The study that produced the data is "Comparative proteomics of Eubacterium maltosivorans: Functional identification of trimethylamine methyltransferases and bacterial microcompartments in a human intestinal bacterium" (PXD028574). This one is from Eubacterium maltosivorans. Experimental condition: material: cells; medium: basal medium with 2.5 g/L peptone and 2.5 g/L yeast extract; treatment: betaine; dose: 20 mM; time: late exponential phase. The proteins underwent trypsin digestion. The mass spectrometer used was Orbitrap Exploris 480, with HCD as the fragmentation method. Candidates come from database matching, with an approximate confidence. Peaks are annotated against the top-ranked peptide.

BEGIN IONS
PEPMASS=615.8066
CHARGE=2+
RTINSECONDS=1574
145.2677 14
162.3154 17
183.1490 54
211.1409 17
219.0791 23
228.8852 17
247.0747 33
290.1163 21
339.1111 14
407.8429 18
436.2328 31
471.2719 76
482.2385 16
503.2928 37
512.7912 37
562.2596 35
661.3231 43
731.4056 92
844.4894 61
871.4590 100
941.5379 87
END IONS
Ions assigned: 562.2596 is y6, 661.3231 is y7 +V, 871.4590 is y9 +PL, 436.2328 is y9^2, 247.0747 is b2 +DM, 219.0791 is a2
Peptide candidates:
  DMLPLVGDGASR [90%]
PTMs: none; Molecular formula: C51H87N15O18S; Precursor error: -7.1 ppm; Bond coverage: 4 of 11; Protein match: M18 family aminopeptidase (CPZ25_019475, A0A4V1GMI5); Neutral mass: 1229.599 Da
Probable second peptide in the scan: MGTPIDLSAVAR, 2+, precursor 615.83. Ions: 290.1163 is b3, 503.2928 is y5, 731.4056 is y7, 844.4894 is y8, 941.5379 is y9